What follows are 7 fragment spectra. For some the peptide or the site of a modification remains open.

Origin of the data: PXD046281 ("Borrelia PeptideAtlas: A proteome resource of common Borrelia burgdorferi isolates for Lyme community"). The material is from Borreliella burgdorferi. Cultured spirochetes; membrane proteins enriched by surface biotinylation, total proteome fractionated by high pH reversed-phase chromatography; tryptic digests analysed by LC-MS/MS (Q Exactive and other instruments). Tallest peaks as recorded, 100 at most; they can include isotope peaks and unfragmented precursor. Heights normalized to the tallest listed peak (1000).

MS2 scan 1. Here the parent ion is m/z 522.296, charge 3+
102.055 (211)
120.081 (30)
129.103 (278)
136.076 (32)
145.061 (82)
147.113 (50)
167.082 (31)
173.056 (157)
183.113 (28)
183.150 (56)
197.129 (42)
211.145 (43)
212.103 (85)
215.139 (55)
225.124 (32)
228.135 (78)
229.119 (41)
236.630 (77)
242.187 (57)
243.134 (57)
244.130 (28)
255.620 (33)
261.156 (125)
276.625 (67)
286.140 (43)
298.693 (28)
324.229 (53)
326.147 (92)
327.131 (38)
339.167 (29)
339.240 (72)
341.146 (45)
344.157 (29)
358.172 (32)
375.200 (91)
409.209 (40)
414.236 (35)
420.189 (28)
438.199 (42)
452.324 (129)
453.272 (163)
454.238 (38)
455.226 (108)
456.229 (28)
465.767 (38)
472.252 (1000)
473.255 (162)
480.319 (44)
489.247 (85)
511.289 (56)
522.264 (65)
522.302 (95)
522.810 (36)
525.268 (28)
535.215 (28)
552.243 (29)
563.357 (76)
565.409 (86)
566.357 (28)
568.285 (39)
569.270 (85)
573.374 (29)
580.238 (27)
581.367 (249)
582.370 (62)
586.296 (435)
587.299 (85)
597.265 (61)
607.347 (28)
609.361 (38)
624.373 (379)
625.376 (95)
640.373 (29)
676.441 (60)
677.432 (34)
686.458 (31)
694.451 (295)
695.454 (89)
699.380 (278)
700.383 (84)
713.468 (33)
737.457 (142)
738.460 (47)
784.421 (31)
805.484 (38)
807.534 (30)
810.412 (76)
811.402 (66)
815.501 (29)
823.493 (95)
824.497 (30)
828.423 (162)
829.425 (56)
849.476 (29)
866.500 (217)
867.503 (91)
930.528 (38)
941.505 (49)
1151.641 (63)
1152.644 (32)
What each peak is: {"147.11": "y1", "261.16": "y2", "375.20": "y3", "472.25": "y4", "236.63": "y4(2+)", "586.30": "y5", "699.38": "y6", "828.42": "y7", "941.51": "y8", "1151.64": "y10", "640.37": "y11(2+)", "129.10": "y1-18", "244.13": "y2-17", "358.17": "y3-17", "454.24": "y4-18", "455.23": "y4-17", "569.27": "y5-17", "810.41": "y7-18", "811.40": "y7-17", "324.23": "int(PIL)", "326.15": "int(NPN)", "339.24": "int(IKP)", "452.32": "int(IKPI)", "453.27": "int(PILE)", "566.36": "int(PILEL)", "102.06": "E immonium", "456.23": "y4-17 13C", "473.26": "y4 13C", "587.30": "y5 13C", "700.38": "y6 13C", "829.43": "y7 13C", "1152.64": "y10 13C"}
Interpretation: [Acetyl]-EIKPILELNPNNK selected as M+1
Posterior probability: 0.98
Explained intensity: 49% | Order taken from the database: E1-I2, P4-I5

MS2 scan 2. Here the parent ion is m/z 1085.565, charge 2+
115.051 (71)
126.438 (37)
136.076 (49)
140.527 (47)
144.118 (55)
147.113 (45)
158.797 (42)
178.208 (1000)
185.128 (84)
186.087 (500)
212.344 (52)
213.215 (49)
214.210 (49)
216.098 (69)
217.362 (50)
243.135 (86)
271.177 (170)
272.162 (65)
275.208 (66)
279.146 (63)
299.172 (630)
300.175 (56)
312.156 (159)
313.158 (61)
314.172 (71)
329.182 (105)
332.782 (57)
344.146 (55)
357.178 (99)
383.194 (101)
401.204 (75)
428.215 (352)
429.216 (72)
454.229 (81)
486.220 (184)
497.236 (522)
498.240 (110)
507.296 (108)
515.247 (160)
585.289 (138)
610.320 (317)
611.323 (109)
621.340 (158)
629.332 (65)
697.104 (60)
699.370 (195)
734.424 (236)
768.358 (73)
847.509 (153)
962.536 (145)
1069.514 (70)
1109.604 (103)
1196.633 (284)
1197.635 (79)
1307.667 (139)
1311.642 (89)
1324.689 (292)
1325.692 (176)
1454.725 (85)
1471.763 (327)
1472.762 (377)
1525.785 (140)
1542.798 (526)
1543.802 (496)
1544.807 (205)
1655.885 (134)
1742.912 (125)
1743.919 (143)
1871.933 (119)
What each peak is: {"147.11": "y1", "275.21": "y2", "507.30": "y4", "621.34": "y5", "734.42": "y6", "847.51": "y7", "962.54": "y8", "1109.60": "y9", "1196.63": "y10", "1324.69": "y11", "1471.76": "y12", "1542.80": "y13", "1655.89": "y14", "1742.91": "y15", "1307.67": "y11-17", "1454.73": "y12-17", "1525.79": "y13-17", "272.16": "int(SIA)", "314.17": "int(ALE)", "329.18": "int(LNT)", "401.20": "int(ALES)", "1197.64": "y10 13C", "1325.69": "y11 13C", "1472.76": "y12 13C", "1543.80": "y13 13C", "1544.81": "y13 13C2", "1743.92": "y15 13C"}
Interpretation: [Acetyl]-AALESIAFQSFDILNTMKK selected as M+1
Posterior probability: 0.99
Explained intensity: 43% | Order taken from the database: A1-E4, T16-M17

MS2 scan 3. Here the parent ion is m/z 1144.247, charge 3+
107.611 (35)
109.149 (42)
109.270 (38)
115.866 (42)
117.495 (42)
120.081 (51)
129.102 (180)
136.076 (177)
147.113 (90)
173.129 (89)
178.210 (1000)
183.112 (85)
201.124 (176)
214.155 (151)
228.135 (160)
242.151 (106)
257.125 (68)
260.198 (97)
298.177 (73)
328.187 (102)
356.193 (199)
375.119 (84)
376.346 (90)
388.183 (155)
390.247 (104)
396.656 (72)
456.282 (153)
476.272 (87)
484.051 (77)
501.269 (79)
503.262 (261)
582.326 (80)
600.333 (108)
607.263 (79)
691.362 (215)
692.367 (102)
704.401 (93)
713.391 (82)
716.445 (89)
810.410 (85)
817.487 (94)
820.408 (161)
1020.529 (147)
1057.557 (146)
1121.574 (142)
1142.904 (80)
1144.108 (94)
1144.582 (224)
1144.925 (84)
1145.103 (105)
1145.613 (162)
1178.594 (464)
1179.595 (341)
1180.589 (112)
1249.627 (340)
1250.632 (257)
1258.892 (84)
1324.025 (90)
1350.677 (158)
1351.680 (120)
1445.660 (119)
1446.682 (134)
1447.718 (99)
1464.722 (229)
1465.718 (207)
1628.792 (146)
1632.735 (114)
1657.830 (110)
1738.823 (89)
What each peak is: no ion series assigned
Interpretation: no reliable match

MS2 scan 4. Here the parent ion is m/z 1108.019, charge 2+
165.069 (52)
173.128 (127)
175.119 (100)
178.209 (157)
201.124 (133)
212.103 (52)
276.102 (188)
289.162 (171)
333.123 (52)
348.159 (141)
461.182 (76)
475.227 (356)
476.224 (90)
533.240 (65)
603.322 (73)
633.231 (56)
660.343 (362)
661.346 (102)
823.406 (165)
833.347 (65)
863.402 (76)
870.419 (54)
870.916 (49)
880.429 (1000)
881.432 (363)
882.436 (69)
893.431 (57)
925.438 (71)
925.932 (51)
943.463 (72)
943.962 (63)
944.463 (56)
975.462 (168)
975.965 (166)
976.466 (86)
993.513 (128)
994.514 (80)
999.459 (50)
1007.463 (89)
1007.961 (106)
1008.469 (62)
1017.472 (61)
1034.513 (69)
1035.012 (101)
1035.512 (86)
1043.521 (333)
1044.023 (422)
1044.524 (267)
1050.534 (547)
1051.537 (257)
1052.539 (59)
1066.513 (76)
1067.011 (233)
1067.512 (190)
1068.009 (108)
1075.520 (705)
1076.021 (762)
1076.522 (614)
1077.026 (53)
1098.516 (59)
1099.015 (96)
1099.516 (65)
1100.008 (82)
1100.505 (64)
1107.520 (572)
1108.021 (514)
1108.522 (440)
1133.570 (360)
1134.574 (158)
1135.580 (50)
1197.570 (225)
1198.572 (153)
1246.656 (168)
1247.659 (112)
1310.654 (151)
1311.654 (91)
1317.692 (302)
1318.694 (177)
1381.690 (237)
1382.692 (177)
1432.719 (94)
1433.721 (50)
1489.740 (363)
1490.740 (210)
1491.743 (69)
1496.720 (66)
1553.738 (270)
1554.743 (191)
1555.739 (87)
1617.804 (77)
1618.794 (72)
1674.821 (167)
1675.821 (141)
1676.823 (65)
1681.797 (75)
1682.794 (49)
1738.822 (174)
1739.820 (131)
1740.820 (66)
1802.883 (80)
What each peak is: {"175.12": "y1", "289.16": "y2", "475.23": "y4", "603.32": "y5", "660.34": "y6", "823.41": "y7", "880.43": "y8", "993.51": "y9", "1050.53": "y10", "1197.57": "y11", "1310.65": "y12", "1381.69": "y13", "1496.72": "y14", "1553.74": "y15", "1681.80": "y16", "1738.82": "y17", "1007.46": "y19(2+)", "201.12": "b2", "348.16": "b3", "533.24": "b5", "833.35": "b8", "1017.47": "b10", "863.40": "y8-17", "1133.57": "y11-64", "1246.66": "y12-64", "1317.69": "y13-64", "1432.72": "y14-64", "1489.74": "y15-64", "1617.80": "y16-64", "1674.82": "y17-64", "1802.88": "y18-64", "925.44": "y18-17(2+)", "975.46": "y19-64(2+)", "999.46": "b10-18", "1100.51": "b11-64", "1675.82": "b17-64", "173.13": "a2", "1075.52": "prec-64(2+)", "1098.52": "prec-18(2+)", "1099.02": "prec-17(2+)", "1107.52": "prec(2+)", "276.10": "int(M[Oxidation]Q)", "333.12": "int(M[Oxidation]QG)", "461.18": "int(M[Oxidation]QGQ)", "476.22": "y4 13C", "661.35": "y6 13C", "881.43": "y8 13C", "882.44": "y8 13C2", "925.93": "y18-17(2+) 13C", "975.97": "y19-64(2+) 13C", "976.47": "y19-64(2+) 13C2", "994.51": "y9 13C", "1007.96": "y19(2+) 13C", "1008.47": "y19(2+) 13C2", "1051.54": "y10 13C", "1052.54": "y10 13C2", "1076.02": "prec-64(2+) 13C", "1076.52": "prec-64(2+) 13C2", "1077.03": "prec-64(2+) 13C3", "1099.52": "prec-17(2+) 13C", "1100.01": "prec-17(2+) 13C2", "1108.02": "prec(2+) 13C", "1108.52": "prec(2+) 13C2", "1134.57": "y11-64 13C", "1135.58": "y11-64 13C2", "1198.57": "y11 13C", "1247.66": "y12-64 13C", "1311.65": "y12 13C", "1318.69": "y13-64 13C", "1382.69": "y13 13C", "1433.72": "y14-64 13C", "1490.74": "y15-64 13C", "1491.74": "y15-64 13C2", "1554.74": "y15 13C", "1555.74": "y15 13C2", "1618.79": "y16-64 13C", "1676.82": "b17-64 13C", "1682.79": "y16 13C", "1739.82": "y17 13C", "1740.82": "y17 13C2"}
Interpretation: SIM[Oxidation]QGQGDALM[Oxidation]GIGYGKGENR selected as M+1
Posterior probability: 0.99
Explained intensity: 85% | Order taken from the database: S1-I2, G18-E19

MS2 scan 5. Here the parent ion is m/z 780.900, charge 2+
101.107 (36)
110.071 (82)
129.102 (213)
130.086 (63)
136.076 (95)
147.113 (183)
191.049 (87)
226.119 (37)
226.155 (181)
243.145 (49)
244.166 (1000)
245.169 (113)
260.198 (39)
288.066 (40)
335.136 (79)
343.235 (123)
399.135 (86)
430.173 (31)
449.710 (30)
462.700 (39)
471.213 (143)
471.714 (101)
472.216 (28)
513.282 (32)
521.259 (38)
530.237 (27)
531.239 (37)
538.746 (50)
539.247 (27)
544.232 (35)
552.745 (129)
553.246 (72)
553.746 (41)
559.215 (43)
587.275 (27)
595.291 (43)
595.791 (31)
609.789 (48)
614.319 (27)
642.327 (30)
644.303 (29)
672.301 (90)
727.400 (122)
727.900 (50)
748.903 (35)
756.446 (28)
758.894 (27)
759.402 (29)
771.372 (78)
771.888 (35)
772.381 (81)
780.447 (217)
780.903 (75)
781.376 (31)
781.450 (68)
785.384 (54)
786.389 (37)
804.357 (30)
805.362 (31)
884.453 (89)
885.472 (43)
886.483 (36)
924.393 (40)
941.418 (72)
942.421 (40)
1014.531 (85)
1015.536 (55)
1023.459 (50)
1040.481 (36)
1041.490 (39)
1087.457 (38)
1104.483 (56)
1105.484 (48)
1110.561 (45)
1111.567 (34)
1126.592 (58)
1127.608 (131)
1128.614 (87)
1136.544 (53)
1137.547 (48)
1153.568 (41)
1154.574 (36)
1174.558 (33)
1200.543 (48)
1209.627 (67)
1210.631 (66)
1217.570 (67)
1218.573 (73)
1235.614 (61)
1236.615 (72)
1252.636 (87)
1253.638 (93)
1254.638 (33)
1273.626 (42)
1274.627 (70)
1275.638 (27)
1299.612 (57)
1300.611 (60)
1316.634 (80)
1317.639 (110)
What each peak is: {"147.11": "y1", "244.17": "y2", "343.24": "y3", "756.45": "y6", "885.47": "y7", "1014.53": "y8", "1127.61": "y9", "804.36": "b6", "941.42": "b7", "471.21": "b7(2+)", "1104.48": "b8", "552.75": "b8(2+)", "1217.57": "b9", "1316.63": "b10", "129.10": "y1-18", "130.09": "y1-17", "226.16": "y2-18", "1110.56": "y9-17", "288.07": "b2-17", "924.39": "b7-17", "462.70": "b7-17(2+)", "1040.48": "b8-64", "1087.46": "b8-17", "544.23": "b8-17(2+)", "1153.57": "b9-64", "1200.54": "b9-17", "1252.64": "b10-64", "1299.61": "b10-17", "771.37": "prec-18(2+)", "771.89": "prec-17(2+)", "430.17": "int(EHY)", "513.28": "int(HYIV)", "559.22": "int(EEHY)", "101.11": "K immonium", "110.07": "H immonium", "136.08": "Y immonium", "245.17": "y2 13C", "471.71": "b7(2+) 13C", "472.22": "b7(2+) 13C2", "553.25": "b8(2+) 13C", "553.75": "b8(2+) 13C2", "772.38": "prec-17(2+) 13C", "805.36": "b6 13C", "886.48": "y7 13C", "942.42": "b7 13C", "1015.54": "y8 13C", "1041.49": "b8-64 13C", "1105.48": "b8 13C", "1111.57": "y9-17 13C", "1128.61": "y9 13C", "1154.57": "b9-64 13C", "1218.57": "b9 13C", "1253.64": "b10-64 13C", "1254.64": "b10-64 13C2", "1300.61": "b10-17 13C", "1317.64": "b10 13C"}
Interpretation: [Acetyl]-M[Oxidation]N[Deamidated]KLEEHYIVPK selected as M+1
Posterior probability: 0.90
Explained intensity: 67% | Order taken from the database: M1-K3

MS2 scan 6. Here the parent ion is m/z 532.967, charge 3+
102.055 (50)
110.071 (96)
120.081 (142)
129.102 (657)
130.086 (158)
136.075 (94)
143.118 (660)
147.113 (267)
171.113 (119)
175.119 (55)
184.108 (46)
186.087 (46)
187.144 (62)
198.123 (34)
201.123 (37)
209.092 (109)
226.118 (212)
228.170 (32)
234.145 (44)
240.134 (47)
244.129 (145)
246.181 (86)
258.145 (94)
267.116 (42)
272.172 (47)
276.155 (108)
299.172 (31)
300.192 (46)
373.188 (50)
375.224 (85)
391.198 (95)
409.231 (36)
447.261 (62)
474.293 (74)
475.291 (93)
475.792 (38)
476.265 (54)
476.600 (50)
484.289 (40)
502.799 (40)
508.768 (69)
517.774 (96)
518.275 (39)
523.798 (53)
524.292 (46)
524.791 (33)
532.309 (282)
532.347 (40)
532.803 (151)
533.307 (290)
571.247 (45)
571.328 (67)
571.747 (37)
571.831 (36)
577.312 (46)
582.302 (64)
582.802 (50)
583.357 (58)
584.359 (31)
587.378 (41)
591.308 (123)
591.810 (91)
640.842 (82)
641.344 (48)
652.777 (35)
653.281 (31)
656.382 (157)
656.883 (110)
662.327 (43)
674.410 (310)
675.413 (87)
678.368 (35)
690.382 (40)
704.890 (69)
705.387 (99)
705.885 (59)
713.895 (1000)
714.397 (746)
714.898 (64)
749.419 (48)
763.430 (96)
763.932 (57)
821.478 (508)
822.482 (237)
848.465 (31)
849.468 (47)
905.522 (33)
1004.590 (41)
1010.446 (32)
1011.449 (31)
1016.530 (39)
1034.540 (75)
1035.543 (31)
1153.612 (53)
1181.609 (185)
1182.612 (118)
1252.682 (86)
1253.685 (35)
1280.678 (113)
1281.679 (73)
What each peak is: {"147.11": "y1", "246.18": "y2", "749.42": "y7", "905.52": "y8", "1004.59": "y9", "502.80": "y9(2+)", "571.33": "y10(2+)", "656.38": "y12(2+)", "713.90": "y13(2+)", "476.27": "y13(3+)", "763.43": "y14(2+)", "171.11": "b2", "848.47": "b8", "129.10": "y1-18", "130.09": "y1-17", "228.17": "y2-18", "704.89": "y13-18(2+)", "705.39": "y13-17(2+)", "143.12": "a2", "258.15": "a3", "110.07": "H immonium", "120.08": "F immonium", "476.60": "y13(3+) 13C", "571.83": "y10(2+) 13C", "656.88": "y12(2+) 13C", "705.89": "y13-17(2+) 13C", "714.40": "y13(2+) 13C", "714.90": "y13(2+) 13C2", "763.93": "y14(2+) 13C"}
Interpretation: AVN[Deamidated]GLHVRPASTFVK
Posterior probability: 0.99
Explained intensity: 47% | Order taken from the database: G4-L5, P9-F13

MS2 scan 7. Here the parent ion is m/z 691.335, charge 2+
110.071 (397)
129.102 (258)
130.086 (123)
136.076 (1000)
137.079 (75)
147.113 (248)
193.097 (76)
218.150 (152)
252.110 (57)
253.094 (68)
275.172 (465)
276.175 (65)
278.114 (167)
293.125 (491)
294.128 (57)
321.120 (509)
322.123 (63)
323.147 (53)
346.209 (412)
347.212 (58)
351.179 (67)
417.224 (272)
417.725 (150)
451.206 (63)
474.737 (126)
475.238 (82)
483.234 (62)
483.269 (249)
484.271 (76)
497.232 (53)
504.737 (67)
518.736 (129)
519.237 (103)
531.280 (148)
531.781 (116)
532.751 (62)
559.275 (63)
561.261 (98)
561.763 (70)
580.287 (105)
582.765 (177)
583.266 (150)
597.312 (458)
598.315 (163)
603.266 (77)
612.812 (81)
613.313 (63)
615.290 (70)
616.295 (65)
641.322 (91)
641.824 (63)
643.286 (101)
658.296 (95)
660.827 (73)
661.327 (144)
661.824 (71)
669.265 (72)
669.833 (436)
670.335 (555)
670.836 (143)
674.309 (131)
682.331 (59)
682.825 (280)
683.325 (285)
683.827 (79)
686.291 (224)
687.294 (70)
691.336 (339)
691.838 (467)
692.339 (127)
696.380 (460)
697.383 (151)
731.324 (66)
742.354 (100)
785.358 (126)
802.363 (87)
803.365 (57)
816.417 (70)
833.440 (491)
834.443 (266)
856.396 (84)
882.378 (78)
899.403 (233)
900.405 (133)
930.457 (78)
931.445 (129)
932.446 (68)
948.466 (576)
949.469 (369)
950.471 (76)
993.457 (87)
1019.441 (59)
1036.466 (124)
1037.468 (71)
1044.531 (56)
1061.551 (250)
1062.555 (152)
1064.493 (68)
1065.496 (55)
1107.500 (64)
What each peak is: {"147.11": "y1", "218.15": "y2", "275.17": "y3", "346.21": "y4", "483.27": "y5", "597.31": "y6", "696.38": "y7", "833.44": "y8", "417.22": "y8(2+)", "948.47": "y9", "474.74": "y9(2+)", "1061.55": "y10", "531.28": "y10(2+)", "612.81": "y11(2+)", "641.32": "y12(2+)", "129.10": "y1-18", "130.09": "y1-17", "580.29": "y6-17", "816.42": "y8-17", "930.46": "y9-18", "931.45": "y9-17", "1044.53": "y10-17", "682.33": "prec-17(2+)", "252.11": "int(NH)", "253.09": "int(DH)", "323.15": "int(NHA)", "351.18": "int(HVN)", "110.07": "H immonium", "136.08": "Y immonium", "137.08": "Y immonium 13C", "276.18": "y3 13C", "347.21": "y4 13C", "417.73": "y8(2+) 13C", "475.24": "y9(2+) 13C", "484.27": "y5 13C", "531.78": "y10(2+) 13C", "598.32": "y6 13C", "613.31": "y11(2+) 13C", "641.82": "y12(2+) 13C", "682.83": "prec-17(2+) 13C", "683.33": "prec-17(2+) 13C2", "683.83": "prec-17(2+) 13C3", "697.38": "y7 13C", "834.44": "y8 13C", "932.45": "y9-17 13C", "949.47": "y9 13C", "950.47": "y9 13C2", "1062.56": "y10 13C"}
Interpretation: [Acetyl]-GGYLDHVNHAGAK selected as M+1
Posterior probability: 0.99
Explained intensity: 57% | Order taken from the database: none